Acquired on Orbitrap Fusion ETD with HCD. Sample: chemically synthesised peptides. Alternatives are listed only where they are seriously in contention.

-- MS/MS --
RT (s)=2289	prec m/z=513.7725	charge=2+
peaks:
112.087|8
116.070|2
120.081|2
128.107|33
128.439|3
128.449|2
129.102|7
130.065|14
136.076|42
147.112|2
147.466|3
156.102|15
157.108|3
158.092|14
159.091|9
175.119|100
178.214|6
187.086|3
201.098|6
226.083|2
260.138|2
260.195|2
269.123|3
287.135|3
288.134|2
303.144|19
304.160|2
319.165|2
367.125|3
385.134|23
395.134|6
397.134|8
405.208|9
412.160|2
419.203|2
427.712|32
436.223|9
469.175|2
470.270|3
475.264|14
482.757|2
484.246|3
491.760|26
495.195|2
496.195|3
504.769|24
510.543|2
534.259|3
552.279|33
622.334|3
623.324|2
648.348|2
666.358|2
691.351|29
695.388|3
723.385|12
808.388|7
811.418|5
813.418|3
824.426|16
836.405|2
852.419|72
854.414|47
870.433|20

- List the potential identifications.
  [+42.0106]-LYRFTER (0.85)

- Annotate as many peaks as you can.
  112.09 [imm. R-NH3], 120.08 [imm. F], 128.11 [a1], 136.08 [imm. Y], 156.10 [b1], 157.11 [y1-H2O], 158.09 [y1-NH3], 175.12 [y1], 287.14 [y2-NH3], 304.16 [y2], 319.17 [b2], 405.21 [y3], 427.71 [y6-NH3++], 436.22 [y6++], 475.26 [b3], 504.77 [precursor-H2O++], 552.28 [y4], 622.33 [b4], 691.35 [y5-NH3], 695.39 [a5], 723.39 [b5], 824.43 [a6], 852.42 [b6], 854.41 [y6-NH3]

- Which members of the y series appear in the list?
  y1, y2, y3, y4 and y6.

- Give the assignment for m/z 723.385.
  m/z 723.385 is identified as b5, representing the first 5 residues (LYRFT), charge 1+.

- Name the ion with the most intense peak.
  The peak at m/z 175.119 belongs to y1, i.e. the last residue (R), charge 1+.

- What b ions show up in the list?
  b1, b2, b3, b4, b5 and b6.